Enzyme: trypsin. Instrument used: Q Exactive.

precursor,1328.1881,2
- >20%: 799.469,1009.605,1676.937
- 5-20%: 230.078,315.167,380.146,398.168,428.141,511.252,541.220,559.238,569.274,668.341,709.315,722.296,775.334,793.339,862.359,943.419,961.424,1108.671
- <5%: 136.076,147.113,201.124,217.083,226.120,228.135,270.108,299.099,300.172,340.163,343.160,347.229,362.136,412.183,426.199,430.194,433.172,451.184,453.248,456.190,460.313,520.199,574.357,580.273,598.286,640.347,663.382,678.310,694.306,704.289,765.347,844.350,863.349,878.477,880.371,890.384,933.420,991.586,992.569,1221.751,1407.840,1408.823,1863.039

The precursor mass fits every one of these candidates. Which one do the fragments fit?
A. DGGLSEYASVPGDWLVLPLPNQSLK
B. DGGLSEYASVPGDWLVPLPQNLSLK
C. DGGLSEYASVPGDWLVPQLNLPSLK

B (DGGLSEYASVPGDWLVPLPQNLSLK).

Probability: 0.99
Peak identities: 1009.605 (y9) | 1676.937 (y15) | 799.469 (y7) | 1108.671 (y10) | 793.339 (b8) | 668.341 (internal PGDWLV) | 961.424 (b10-H2O) | 862.359 (b9-H2O) | 380.146 (internal SEY) | 569.274 (internal PGDWL) | 559.238 (b6) | 315.167 (a4) | 541.220 (b6-H2O) | 722.296 (b7) | 775.334 (b8-H2O) | 230.078 (b3) | 343.160 (b4) | 270.108 (internal PGD) | 704.289 (b7-H2O) | 1407.840 (y12) | 347.229 (y3) | 340.163 (internal PQN) | 412.183 (b5-H2O) | 226.120 (internal PQ) | 574.357 (y5) | 217.083 (internal SE) | 663.382 (internal PLPQNL) | 453.248 (internal LPQN) | 147.113 (y1) | 451.184 (internal SEYA) | 430.194 (b5) | 765.347 (a8) | 992.569 (y9-NH3) | 136.076 (imm. Y) | 694.306 (a7) | 880.371 (b9) | 1221.751 (y11) | 456.190 (internal PGDW) | 460.313 (y4) | 1863.039 (y17) | 362.136 (internal SEY-H2O) | 228.135 (internal NL) | 201.124 (internal LS) | 991.586 (y9-H2O) | 300.172 (internal WL)